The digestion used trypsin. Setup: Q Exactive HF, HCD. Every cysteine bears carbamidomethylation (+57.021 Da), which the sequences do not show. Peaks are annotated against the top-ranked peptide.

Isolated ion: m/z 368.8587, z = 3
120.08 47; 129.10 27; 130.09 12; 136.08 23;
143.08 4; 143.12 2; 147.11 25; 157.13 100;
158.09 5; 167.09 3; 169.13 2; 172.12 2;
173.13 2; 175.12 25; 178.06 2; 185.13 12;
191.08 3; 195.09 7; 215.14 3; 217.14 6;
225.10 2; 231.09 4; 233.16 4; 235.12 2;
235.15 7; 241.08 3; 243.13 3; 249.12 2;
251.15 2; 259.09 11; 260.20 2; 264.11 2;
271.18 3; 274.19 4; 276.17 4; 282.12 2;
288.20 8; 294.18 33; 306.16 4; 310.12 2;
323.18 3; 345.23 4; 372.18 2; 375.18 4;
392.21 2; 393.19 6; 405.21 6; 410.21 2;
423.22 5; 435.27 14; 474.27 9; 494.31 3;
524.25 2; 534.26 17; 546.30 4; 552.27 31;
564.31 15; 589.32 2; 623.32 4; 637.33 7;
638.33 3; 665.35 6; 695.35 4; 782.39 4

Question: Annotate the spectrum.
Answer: 120.08 [F immonium]; 175.12 [y1]; 564.31 [y4]; 435.27 [y3]; 288.20 [y2]; 393.19 [b4-17]; 158.09 [y1-17]; 306.16 [b3-17]; 546.30 [y4-18]; 782.39 [y6]; 695.35 [y5]; 271.18 [y2-17]; 323.18 [b3]; 282.12 [internal GHS]; 392.21 [b4-18]; 264.11 [internal GHS-18]; 410.21 [b4]

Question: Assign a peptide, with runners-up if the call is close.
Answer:
#1 KGHSMEFLR [secure, 99%]